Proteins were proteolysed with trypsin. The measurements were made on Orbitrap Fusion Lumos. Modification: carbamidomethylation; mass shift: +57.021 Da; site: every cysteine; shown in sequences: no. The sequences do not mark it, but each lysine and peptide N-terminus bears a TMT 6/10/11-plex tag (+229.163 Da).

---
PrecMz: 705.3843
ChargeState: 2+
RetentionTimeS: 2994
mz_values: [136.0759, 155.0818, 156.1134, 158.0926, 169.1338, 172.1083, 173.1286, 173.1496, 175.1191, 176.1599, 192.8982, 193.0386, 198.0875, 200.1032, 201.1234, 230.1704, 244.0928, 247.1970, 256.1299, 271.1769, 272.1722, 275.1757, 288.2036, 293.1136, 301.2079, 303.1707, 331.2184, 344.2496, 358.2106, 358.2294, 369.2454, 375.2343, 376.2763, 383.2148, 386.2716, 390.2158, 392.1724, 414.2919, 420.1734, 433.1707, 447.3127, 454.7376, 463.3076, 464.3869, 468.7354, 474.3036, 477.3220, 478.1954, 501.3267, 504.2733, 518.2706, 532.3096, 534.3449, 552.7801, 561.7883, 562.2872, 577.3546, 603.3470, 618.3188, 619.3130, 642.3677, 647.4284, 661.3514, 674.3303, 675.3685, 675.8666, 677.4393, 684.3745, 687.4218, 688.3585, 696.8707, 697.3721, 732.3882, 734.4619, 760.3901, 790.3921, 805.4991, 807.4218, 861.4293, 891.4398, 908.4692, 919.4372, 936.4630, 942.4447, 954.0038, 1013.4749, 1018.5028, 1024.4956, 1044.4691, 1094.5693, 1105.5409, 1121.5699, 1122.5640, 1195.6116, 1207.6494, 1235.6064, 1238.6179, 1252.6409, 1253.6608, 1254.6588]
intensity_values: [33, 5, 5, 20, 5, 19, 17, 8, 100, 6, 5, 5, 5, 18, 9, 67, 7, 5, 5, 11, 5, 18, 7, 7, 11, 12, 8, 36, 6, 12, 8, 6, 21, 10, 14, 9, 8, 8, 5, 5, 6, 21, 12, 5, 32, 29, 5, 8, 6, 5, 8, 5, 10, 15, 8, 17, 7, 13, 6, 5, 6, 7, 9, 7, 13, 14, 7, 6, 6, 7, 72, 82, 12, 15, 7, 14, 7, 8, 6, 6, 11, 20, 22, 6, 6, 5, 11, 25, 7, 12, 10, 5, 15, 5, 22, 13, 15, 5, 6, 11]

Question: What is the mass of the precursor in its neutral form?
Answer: (m/z − 1.00728) × 2 = 1408.754 Da.

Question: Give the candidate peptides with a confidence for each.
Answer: RYEEEVSLR (confident, 99%)

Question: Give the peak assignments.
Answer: 175.1191 y1, 697.3721 precursor-17^2+i, 696.8707 precursor-17^2, 230.1704 tag ion, 136.0759 imm Y, 468.7354 b5^2, 474.3036 y4, 1024.4956 y8, 936.4630 b5, 158.0926 y1-17, 919.4372 b5-17, 173.1286 SL-28 internal, 1122.5640 b7, 552.7801 b7-18^2, 386.2716 b1, 790.3921 b4-17, 603.3470 y5, 1094.5693 a7, 732.3882 y6, 1018.5028 b6-17, 271.1769 y2-17, 908.4692 a5, 1105.5409 b7-17, 661.3514 b3-17, 201.1234 SL internal, 561.7883 b7^2, 807.4218 b4, 518.2706 b6^2, 288.2036 y2, 293.1136 YE internal, 375.2343 y3, 861.4293 y7, 358.2106 y3-17, 532.3096 b2-17